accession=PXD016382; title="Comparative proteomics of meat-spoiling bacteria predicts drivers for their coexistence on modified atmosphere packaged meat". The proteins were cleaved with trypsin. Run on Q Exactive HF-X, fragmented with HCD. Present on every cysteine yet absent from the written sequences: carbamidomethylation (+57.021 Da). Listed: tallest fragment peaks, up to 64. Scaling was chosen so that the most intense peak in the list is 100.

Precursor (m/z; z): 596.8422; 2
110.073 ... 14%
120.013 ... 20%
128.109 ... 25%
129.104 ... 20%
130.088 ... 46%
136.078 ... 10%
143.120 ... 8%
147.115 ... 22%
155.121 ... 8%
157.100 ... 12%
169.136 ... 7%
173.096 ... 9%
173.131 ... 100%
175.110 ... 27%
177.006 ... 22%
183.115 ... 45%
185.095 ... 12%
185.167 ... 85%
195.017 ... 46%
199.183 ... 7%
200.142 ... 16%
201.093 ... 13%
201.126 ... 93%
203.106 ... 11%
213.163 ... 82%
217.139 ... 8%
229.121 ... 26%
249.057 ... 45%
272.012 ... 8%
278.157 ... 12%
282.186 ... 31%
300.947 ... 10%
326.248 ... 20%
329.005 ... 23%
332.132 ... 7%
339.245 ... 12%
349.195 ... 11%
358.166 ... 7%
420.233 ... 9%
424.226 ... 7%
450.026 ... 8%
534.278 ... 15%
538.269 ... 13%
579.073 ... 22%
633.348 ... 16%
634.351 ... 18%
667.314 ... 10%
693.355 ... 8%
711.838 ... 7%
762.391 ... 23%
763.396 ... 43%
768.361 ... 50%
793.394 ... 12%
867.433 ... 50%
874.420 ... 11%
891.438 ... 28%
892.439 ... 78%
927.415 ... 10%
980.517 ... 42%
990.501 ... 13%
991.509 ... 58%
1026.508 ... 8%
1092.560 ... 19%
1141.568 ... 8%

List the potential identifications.
VLIVTENGYGK [almost certain]

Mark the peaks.
  129.104 y1-H2O
  130.088 y1-NH3
  136.078 immonium Y
  147.115 y1
  185.167 a2
  213.163 b2
  326.248 b3
  424.226 y4
  538.269 y5
  667.314 y6
  768.361 y7
  867.433 y8
  980.517 y9
Probable co-eluting peptide: VTVEEVNAAMK/2 at m/z 595.82, with b2 201.126, y2 278.157, y3 349.195, y4 420.233, y5 534.278, y6 633.348, y7 762.391, y8 891.438, y9 990.501